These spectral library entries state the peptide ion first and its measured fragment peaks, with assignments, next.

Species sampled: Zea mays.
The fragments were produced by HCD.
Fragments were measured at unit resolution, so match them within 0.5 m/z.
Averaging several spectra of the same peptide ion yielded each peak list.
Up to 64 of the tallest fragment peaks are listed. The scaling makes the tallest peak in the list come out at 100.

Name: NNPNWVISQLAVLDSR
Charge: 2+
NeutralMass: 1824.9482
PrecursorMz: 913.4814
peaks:
(129.38; 10)
(136.03; 7)
(159.20; 12) "immonium W"
(167.16; 8)
(175.22; 13) "y1"
(184.15; 17)
(195.13; 9)
(212.19; 48) "b2-NH3"
(213.17; 7)
(226.20; 8)
(229.13; 18) "b2"
(258.22; 8)
(262.21; 63) "y2"
(309.21; 15) "b3-NH3"
(326.20; 8) "b3"
(327.24; 7)
(370.20; 10)
(377.27; 12) "y3"
(388.31; 7)
(398.28; 38)
(399.28; 13)
(400.33; 8)
(406.29; 8)
(423.29; 14) "b4-NH3"
(440.31; 9) "b4"
(452.33; 9)
(469.35; 10)
(480.33; 7)
(490.39; 21) "y4"
(497.34; 21)
(581.39; 9)
(589.43; 17) "y5"
(592.32; 8)
(593.42; 8)
(609.43; 17) "b5-NH3"
(610.42; 14)
(626.49; 13) "b5"
(660.47; 28) "y6"
(661.53; 8) "y6 13C"
(680.49; 9)
(691.41; 7)
(708.48; 18) "b6-NH3"
(725.47; 9) "b6"
(773.55; 21) "y7"
(774.55; 11) "y7 13C"
(799.76; 9) "y14^2"
(901.59; 17) "y8"
(902.61; 8) "y8 13C"
(988.64; 80) "y9"
(989.66; 39) "y9 13C"
(990.70; 9)
(1101.76; 100) "y10"
(1102.76; 57) "y10 13C"
(1103.74; 16)
(1154.63; 9)
(1200.80; 60) "y11"
(1201.81; 40) "y11 13C"
(1202.78; 11)
(1386.91; 26) "y12"
(1387.96; 17) "y12 13C"
(1500.97; 9) "y13"
(1501.97; 8) "y13 13C"
(1598.00; 13) "y14"
(1599.01; 10) "y14 13C"
Match confidence: 99%

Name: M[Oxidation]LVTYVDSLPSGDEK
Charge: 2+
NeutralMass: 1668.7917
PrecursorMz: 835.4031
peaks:
(129.34; 23)
(135.95; 18)
(147.12; 10) "y1"
(169.22; 21)
(175.33; 13)
(185.25; 8)
(197.16; 18)
(201.11; 8)
(222.25; 9)
(233.21; 56) "a2"
(234.30; 9)
(240.22; 8)
(258.12; 12) "y2-H2O"
(261.10; 43) "b2"
(268.12; 14)
(276.21; 10) "y2"
(278.31; 8)
(296.23; 28)
(316.17; 10)
(342.28; 13) "b3-H2O"
(357.20; 10)
(360.26; 50) "b3"
(361.16; 16) "b3 13C"
(410.29; 8)
(443.28; 12) "b4-H2O"
(486.21; 10)
(517.27; 11) "y5-H2O"
(554.44; 8)
(561.43; 8)
(611.41; 11)
(614.37; 16) "y6-H2O"
(615.40; 9)
(630.56; 9)
(632.37; 100) "y6"
(633.37; 21) "y6 13C"
(661.50; 10)
(744.45; 11)
(745.45; 11) "y7"
(760.57; 7)
(783.62; 8)
(786.71; 9)
(795.22; 8)
(826.64; 8) "precursor-H2O^2"
(832.47; 25) "y8"
(858.63; 16)
(859.58; 8)
(919.62; 8)
(947.44; 31) "y9"
(948.51; 9) "y9 13C"
(974.62; 9)
(993.12; 9)
(1017.51; 8)
(1046.69; 19) "y10"
(1047.60; 10) "y10 13C"
(1209.65; 24) "y11"
(1210.71; 17) "y11 13C"
(1232.75; 25)
(1233.74; 14)
(1272.79; 10)
(1273.82; 7)
(1310.66; 38) "y12"
(1311.63; 25) "y12 13C"
(1409.85; 14) "y13"
(1410.80; 8) "y13 13C"
Match confidence: 99%

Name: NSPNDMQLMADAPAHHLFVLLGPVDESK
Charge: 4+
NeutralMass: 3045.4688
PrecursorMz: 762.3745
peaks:
(129.46; 38)
(136.06; 22)
(157.06; 23)
(169.15; 15)
(174.07; 31) "a2"
(199.20; 13)
(202.15; 18) "b2"
(234.20; 18) "y2"
(327.22; 37)
(345.22; 15) "y3-H2O"
(458.25; 14)
(460.22; 13) "y4-H2O"
(478.27; 22) "y4"
(528.44; 15) "b5"
(548.46; 13)
(586.37; 25)
(597.51; 18)
(630.56; 16)
(658.66; 14)
(674.46; 44) "y6"
(675.45; 14) "y6 13C"
(682.68; 17)
(689.68; 14)
(699.41; 21)
(700.41; 13)
(731.47; 100) "y7"
(732.44; 35) "y7 13C"
(765.64; 17)
(769.46; 13) "b7-H2O"
(770.40; 15) "b7-NH3"
(775.69; 15)
(796.30; 15) "y14^2"
(813.68; 14)
(822.65; 13) "y15-H2O^2"
(844.49; 55) "y8"
(845.56; 23) "y8 13C"
(880.27; 36) "y16^2"
(882.49; 16) "b8-H2O"
(883.43; 15)
(895.65; 24) "b25^3"
(915.73; 51) "y17^2"
(916.70; 18)
(921.88; 28)
(922.64; 15)
(944.81; 23)
(945.68; 22)
(949.32; 18) "y26^3"
(957.64; 31) "y9"
(958.58; 17) "y9 13C"
(973.28; 27) "y18^2"
(1001.83; 13)
(1003.84; 14)
(1008.82; 34) "y19^2"
(1009.71; 15)
(1056.67; 18) "y10"
(1057.72; 14) "y10 13C"
(1074.37; 42) "y20^2"
(1075.29; 18)
(1117.78; 20)
(1130.87; 24) "y21^2"
(1203.74; 19) "y11"
(1204.77; 14) "y11 13C"
(1316.82; 13) "y12"
(1453.93; 13) "y13"
Match confidence: 99%